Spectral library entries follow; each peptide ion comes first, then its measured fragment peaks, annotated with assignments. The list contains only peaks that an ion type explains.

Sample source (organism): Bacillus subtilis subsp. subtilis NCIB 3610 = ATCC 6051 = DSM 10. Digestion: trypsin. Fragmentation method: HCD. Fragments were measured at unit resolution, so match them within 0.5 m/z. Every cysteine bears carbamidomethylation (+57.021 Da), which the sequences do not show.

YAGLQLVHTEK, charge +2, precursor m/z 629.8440
207.15 (10000) <a2>
235.13 (6538) <b2>
258.07 (754) <y2-H2O>
276.15 (974) <y2>
292.17 (9062) <b3>
377.19 (6470) <y3>
378.15 (1023) <y3 M+1>
405.19 (1074) <b4>
427.89 (854) <y7^2>
484.31 (1000) <y8^2>
496.21 (2544) <y4-H2O>
512.88 (4094) <y9^2>
514.15 (6865) <y4>
533.31 (729) <b5>
548.42 (3364) <y10^2>
595.18 (791) <y5-H2O>
613.24 (4460) <y5>
614.40 (637) <y5 M+1>
620.96 (1593) <precursor-H2O^2>
646.27 (596) <b6>
708.29 (952) <y6-H2O>
726.37 (5225) <y6>
727.49 (1272) <y6 M+1>
854.41 (4958) <y7>
855.45 (1498) <y7 M+1>
882.42 (578) <b8>
949.50 (479) <y8-H2O>
967.42 (1062) <y8>
1006.51 (762) <y9-H2O>
1024.54 (6768) <y9>
1025.63 (2479) <y9 M+1>
1095.55 (1747) <y10>
1096.61 (780) <y10 M+1>
Certainty: confident

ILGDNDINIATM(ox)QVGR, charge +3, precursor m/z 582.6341
227.20 (5076) <b2>
230.02 (2676) <y4^2>
232.11 (4979) <y2>
284.10 (2972) <b3>
331.21 (3268) <y3>
459.26 (5118) <y4>
606.23 (3599) <y5>
611.14 (2798) <b6-NH3>
628.19 (6924) <b6>
707.26 (10000) <y6>
741.35 (2455) <b7>
760.29 (9647) <y14^2>
778.29 (8180) <y7>
779.26 (4979) <y7 M+1>
855.32 (3225) <b8>
891.42 (3116) <y8>
Certainty: confident

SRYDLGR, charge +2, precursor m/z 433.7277
227.15 (4429) <b2-NH3>
232.10 (678) <y2>
244.16 (1461) <b2>
328.17 (884) <y3-NH3>
345.19 (10000) <y3>
390.23 (1790) <y6^2 or b3-NH3>
407.17 (659) <b3>
424.73 (1757) <precursor-H2O^2>
460.23 (1990) <y4>
505.23 (606) <b4-NH3>
522.11 (9272) <b4>
523.07 (1719) <b4 M+1>
623.16 (5659) <y5>
624.18 (827) <y5 M+1>
635.20 (1230) <b5>
664.27 (670) <a6>
692.23 (2230) <b6>
693.27 (642) <b6 M+1>
Certainty: confident

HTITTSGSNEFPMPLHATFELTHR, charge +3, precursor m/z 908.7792
211.08 (1997) <a2>
239.10 (10000) <b2>
312.08 (2710) <y2>
352.23 (2338) <b3>
393.32 (1617) <b8^2>
514.88 (2486) <b10^2>
526.26 (2564) <y4>
536.29 (1464) <b5-H2O>
556.49 (7060) <y9^2>
623.28 (1628) <b6-H2O>
655.10 (1639) <y5>
661.46 (6891) <y11^2>
775.29 (3342) <y13^2>
849.31 (3920) <y14^2>
881.26 (1939) <b9-H2O>
899.37 (1519) <b9>
974.21 (5562) <y8>
975.09 (2676) <y8 M+1>
1028.38 (2654) <b10>
1111.37 (3208) <y9>
1112.36 (1464) <y9 M+1>
1136.91 (1922) <y20^2>
1175.34 (2327) <b11>
1187.36 (1815) <y21^2>
Certainty: confident